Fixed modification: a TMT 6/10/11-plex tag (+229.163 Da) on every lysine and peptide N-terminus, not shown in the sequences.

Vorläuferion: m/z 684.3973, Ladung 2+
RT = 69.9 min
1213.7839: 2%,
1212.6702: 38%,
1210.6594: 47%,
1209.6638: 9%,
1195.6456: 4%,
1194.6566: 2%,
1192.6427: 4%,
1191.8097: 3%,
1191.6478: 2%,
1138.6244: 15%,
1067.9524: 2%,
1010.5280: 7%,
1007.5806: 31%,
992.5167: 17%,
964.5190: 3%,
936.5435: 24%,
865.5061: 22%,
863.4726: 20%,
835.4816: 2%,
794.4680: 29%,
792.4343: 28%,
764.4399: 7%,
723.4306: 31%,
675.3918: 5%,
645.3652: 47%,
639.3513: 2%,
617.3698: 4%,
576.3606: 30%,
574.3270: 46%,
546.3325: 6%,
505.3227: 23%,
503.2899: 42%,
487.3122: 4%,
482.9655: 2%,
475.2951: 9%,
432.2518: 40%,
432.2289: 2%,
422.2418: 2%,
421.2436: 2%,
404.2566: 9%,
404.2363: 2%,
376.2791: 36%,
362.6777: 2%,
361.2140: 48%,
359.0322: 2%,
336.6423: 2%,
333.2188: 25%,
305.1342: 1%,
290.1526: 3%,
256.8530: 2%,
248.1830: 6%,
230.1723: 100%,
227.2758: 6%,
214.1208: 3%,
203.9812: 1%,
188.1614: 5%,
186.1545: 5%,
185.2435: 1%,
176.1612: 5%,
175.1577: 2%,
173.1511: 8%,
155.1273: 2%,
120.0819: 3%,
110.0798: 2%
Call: MAAAAFAEK (99%)
Mods: only the fixed ones; Precursor error: +8.5 ppm; Bonds covered: 8 of 8; From protein: PRELI domain containing protein 3B (PRELID3B, Q9Y3B1); Protein positions: 186-194; Species: Homo sapiens; Neutral mass: 1366.780 Da; Termini: one end was not made by the enzyme; Order taken from the database: none
Explained peaks: [(230.1723, "intact tag"), (361.2140, "b(1)"), (645.3652, "b(5)"), (574.3270, "b(4)"), (503.2899, "b(3)"), (432.2518, "b(2)"), (376.2791, "y(1)"), (1007.5806, "y(8)"), (723.4306, "y(4)"), (576.3606, "y(3)"), (794.4680, "y(5)"), (792.4343, "b(6)"), (333.2188, "a(1)"), (936.5435, "y(7)"), (505.3227, "y(2)"), (865.5061, "y(6)"), (863.4726, "b(7)"), (992.5167, "b(8)"), (475.2951, "a(3)"), (404.2566, "a(2)"), (764.4399, "a(6)"), (546.3325, "a(4)"), (675.3918, "precursor-H2O++"), (617.3698, "a(5)"), (487.3122, "y(2)-H2O"), (120.0819, "imm F"), (214.1208, "int. AAA"), (964.5190, "a(8)"), (290.1526, "int. AAF"), (835.4816, "a(7)")]

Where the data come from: Organism of origin: Homo sapiens. Sample details: strain: SK-MEL-28; material: melanoma cells. The peptides result from digestion with trypsin. Spectra were acquired by HCD fragmentation; the instrument was Orbitrap Exploris 480.